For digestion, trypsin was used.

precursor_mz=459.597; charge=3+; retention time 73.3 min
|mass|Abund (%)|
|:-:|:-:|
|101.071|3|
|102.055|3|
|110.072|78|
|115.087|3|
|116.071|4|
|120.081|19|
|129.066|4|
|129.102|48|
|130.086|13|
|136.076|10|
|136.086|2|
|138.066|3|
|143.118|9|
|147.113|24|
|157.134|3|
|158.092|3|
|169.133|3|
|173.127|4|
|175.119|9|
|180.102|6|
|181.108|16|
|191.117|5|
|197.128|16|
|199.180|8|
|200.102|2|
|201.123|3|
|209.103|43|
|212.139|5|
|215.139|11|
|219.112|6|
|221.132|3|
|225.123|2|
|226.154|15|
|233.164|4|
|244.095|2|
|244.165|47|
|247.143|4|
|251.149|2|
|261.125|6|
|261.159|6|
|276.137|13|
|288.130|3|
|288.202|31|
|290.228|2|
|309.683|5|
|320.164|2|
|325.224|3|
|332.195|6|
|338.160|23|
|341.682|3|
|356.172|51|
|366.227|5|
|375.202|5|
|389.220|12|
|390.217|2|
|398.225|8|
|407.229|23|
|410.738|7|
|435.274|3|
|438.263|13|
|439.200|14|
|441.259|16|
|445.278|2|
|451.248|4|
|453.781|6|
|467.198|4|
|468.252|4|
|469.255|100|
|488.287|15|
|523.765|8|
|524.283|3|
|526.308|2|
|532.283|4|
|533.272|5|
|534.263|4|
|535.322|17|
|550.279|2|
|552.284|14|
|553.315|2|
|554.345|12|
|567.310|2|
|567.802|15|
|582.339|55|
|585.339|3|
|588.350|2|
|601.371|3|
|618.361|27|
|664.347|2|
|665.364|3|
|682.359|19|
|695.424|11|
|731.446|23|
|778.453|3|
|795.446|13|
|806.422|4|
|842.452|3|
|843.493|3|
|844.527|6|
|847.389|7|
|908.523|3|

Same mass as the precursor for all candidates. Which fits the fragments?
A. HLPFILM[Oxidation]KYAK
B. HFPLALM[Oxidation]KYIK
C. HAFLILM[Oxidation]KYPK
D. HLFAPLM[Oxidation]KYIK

Answer: C (HAFLILM[Oxidation]KYPK). Matched b and y ions: 2 for A, 1 for B, 16 for C and 5 for D.

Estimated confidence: very high, 99%
Identified fragments:
469.255  b4
110.072  imm H
582.339  b5
356.172  b3
129.102  y1-H2O
244.165  y2
209.103  b2
618.361  y5-CH4SO
147.113  y1
731.446  y6-CH4SO
407.229  y3
338.160  b3-H2O
682.359  y5
120.081  imm F
535.322  y4
441.259  a4
181.108  a2
226.154  y2-H2O
552.284  int LM[Oxidation]KY
439.200  int M[Oxidation]KY
438.263  prec-CH4SO^3
795.446  y6
130.086  y1-NH3
276.137  int M[Oxidation]K
554.345  a5
389.220  y3-H2O
695.424  b6
136.076  imm Y
398.225  y6^2
332.195  int AFL
219.112  int AF
261.125  int LM[Oxidation]
261.159  int FL
844.527  y7-CH4SO
309.683  y5-CH4SO^2
191.117  int AF-CO
366.227  y6-CH4SO^2
233.164  int FL-CO
451.248  b4-H2O
908.523  y7
341.682  y5^2
842.452  b7
445.278  int AFLI
567.310  b9^2